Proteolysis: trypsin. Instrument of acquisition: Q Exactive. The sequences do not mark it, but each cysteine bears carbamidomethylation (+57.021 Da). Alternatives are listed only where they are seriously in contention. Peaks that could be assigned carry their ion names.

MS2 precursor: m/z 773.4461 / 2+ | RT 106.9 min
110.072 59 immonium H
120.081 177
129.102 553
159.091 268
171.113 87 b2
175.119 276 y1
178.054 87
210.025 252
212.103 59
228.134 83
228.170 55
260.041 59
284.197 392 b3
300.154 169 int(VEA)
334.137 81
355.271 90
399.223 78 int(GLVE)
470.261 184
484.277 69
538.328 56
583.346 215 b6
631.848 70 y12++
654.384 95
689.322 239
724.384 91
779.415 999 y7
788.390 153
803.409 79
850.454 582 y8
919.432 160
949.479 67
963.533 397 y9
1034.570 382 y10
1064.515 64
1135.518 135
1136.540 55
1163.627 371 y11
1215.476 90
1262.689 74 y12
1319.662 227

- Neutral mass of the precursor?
  1544.878 Da [(m/z − 1.00728) × 2].

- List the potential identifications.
  1. IGLVEALAPHGLAER (confidence 0.90)

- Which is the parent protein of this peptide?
  Aromatic-amino-acid aminotransferase (phhC, P43336), residues 324 to 338.